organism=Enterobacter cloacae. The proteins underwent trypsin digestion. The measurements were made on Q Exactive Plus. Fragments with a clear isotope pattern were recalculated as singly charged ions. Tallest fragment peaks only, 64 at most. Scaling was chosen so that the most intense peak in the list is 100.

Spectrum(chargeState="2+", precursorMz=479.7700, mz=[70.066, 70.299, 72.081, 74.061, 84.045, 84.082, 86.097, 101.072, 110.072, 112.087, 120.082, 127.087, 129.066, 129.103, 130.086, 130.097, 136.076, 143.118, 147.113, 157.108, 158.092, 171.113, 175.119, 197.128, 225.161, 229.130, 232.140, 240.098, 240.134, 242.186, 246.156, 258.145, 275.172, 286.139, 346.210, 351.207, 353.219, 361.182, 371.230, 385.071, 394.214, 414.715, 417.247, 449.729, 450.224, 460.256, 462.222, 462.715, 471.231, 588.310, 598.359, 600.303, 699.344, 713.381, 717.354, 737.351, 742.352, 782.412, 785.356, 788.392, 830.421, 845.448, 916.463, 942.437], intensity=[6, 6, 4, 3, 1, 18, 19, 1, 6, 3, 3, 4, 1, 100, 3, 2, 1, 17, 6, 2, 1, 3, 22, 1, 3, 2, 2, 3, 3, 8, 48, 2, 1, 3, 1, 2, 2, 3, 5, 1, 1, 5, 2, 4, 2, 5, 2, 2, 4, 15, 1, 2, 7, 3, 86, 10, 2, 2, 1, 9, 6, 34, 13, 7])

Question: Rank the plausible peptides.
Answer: LKEQVDAR (very high)

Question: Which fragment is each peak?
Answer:
- 72.081: V immonium
- 84.045: E-18 immonium
- 84.082: K-17 immonium
- 86.097: L/I immonium
- 101.072: Q immonium
- 112.087: R-17 immonium
- 157.108: y1-18
- 158.092: y1-17
- 175.119: y1
- 225.161: b2-17
- 229.130: y2-17
- 240.134: internal KE-18
- 242.186: b2
- 246.156: y2
- 258.145: internal KE
- 286.139: internal VDA
- 353.219: b3-18
- 361.182: y3
- 371.230: b3
- 414.715: y7-17(2+)
- 460.256: y4
- 588.310: y5
- 598.359: b5
- 699.344: y6-18
- 713.381: b6
- 717.354: y6
- 845.448: y7

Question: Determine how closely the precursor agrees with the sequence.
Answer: Since the calculated m/z is 479.7694, the error works out to +1.1 ppm.

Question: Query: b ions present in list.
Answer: b2, b3, b5 and b6.

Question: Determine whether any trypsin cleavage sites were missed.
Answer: 1 missed: after K2.

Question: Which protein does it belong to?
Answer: Corrinoid adenosyltransferase (WP5S18C02_26150, A0A6S5KBE6), residues 13 to 20; number of other genes with the same peptide: 4.